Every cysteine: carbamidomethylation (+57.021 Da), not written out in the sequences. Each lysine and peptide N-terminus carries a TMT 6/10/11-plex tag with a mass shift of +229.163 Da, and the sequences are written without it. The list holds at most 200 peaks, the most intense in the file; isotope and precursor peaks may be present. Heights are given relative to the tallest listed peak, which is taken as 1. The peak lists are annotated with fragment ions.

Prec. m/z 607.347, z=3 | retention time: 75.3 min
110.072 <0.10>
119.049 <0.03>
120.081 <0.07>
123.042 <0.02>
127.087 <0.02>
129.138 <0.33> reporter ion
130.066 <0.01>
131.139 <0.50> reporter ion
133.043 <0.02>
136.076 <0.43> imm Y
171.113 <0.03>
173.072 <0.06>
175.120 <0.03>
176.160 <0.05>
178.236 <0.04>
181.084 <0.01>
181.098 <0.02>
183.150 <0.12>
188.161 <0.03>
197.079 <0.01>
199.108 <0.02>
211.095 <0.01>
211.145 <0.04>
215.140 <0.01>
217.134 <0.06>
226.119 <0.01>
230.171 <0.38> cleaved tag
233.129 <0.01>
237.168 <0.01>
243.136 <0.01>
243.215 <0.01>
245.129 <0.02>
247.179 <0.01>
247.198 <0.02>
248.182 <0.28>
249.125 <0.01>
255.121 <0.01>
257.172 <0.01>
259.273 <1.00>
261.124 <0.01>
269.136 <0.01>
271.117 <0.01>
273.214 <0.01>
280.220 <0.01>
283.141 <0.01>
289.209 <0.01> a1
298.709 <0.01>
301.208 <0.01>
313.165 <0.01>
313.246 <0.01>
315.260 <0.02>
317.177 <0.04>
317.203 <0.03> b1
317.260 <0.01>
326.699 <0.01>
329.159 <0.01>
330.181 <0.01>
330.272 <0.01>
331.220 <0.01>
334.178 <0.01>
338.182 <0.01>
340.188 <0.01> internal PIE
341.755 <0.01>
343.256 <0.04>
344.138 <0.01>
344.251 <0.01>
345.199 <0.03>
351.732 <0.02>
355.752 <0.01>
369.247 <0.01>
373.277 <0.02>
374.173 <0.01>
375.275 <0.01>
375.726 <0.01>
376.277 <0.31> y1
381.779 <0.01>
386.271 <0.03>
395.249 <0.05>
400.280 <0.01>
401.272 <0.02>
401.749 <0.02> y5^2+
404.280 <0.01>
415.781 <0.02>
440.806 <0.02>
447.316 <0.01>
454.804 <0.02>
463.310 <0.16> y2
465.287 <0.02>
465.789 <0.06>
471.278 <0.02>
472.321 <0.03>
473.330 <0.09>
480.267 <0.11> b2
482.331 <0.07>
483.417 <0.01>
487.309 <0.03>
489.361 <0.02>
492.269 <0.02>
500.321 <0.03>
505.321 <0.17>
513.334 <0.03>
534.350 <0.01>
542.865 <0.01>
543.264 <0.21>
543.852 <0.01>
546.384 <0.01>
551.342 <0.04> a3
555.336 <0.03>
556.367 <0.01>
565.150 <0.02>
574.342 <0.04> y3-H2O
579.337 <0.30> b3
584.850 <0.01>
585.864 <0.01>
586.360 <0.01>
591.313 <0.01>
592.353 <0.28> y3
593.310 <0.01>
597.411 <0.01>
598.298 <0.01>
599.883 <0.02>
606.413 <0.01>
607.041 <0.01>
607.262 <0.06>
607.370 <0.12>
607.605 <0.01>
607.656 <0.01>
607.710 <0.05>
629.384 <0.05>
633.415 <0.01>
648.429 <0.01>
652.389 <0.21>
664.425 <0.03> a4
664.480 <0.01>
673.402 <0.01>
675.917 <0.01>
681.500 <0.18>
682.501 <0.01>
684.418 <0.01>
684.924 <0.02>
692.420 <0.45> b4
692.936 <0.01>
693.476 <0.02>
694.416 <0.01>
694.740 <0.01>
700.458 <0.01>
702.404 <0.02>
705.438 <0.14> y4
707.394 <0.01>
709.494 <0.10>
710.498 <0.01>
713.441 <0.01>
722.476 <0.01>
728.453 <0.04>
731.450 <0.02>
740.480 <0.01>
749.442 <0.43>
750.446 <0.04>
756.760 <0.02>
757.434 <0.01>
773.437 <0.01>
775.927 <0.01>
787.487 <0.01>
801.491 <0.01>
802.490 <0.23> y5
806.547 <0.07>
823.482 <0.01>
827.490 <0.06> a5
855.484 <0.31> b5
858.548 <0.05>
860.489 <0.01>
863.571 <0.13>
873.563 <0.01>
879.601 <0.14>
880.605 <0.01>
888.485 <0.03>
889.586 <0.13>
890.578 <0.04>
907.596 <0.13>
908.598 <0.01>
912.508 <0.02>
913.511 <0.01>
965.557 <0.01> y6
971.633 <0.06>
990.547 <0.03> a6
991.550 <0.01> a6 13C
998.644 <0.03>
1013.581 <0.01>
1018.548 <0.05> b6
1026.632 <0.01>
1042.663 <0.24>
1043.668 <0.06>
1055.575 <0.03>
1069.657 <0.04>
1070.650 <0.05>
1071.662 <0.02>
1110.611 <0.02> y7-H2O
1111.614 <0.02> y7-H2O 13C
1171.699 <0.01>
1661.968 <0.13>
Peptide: SYVLYYPIESK, 0.99
Chemical formula: C82[13C]8H136N14[15N]2O23 | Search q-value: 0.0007 | Protein match: UPF0473 protein YrzB (yrzB, O34828) | Measured neutral mass: 1819.019 Da
Probably co-isolated: RIPLPTYPFEK [z=3] - 505.321: y2, 652.389: y3, 709.494: b4, 749.442: y4, 806.547: b5, 907.596: b6, 912.508: y5

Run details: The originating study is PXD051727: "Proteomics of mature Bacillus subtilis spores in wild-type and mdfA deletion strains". Sample from Bacillus subtilis PY79. The sample: strain: PY79; material: mature spores; extract: high pH reversed-phase peptide fraction; fraction: 7. Digestion enzyme: trypsin. These spectra were measured on Orbitrap Fusion.